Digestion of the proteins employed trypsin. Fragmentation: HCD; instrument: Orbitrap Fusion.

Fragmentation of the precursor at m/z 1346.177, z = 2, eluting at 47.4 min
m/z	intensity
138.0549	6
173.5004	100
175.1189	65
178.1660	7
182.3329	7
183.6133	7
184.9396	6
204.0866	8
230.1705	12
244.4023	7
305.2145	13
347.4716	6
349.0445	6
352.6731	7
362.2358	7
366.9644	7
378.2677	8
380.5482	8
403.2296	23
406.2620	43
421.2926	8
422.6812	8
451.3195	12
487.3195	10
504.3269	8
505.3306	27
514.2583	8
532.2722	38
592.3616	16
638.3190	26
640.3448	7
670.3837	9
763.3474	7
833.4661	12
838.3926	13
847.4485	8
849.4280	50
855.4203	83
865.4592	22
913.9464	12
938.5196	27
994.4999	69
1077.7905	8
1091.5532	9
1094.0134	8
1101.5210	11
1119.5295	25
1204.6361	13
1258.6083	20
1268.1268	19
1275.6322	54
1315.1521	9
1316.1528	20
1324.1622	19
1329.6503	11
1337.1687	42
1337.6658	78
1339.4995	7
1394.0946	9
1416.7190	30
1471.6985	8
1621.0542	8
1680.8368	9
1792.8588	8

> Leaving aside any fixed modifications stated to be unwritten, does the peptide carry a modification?
Yes. To be listed: a TMTpro tag on the N-terminus.

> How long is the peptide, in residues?
The peptide is 21 residues long.

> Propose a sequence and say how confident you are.
* [TMTpro]-TVSGSEEPLPDTYRPPEEVER	99%

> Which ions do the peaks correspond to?
y1	175.1189
y3	403.2296
y4	532.2722
y7	855.4203
y10	1275.6322
y10^2	638.3190
y14^2	849.4280
y15^2	913.9464
y19^2	1094.0134
b1	406.2620
b2	505.3306
b3	592.3616
b6	865.4592
b7	994.4999
b8	1091.5532
b9	1204.6361
b11	1416.7190
b13	1680.8368
y4-18	514.2583
y7-17	838.3926
y10-17	1258.6083
b2-18	487.3195
b6-18	847.4485
a1	378.2677
p-18^2	1337.1687
p-17^2	1337.6658
cleaved tag	305.2145

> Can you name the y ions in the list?
y1, y3, y4, y7, y10, y14, y15 and y19.

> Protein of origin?
Opalin (Opalin, A0ABK0LHC2), residues 156 to 176 (not unique: other genes encoding it, 1).

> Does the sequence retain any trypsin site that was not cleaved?
It has none.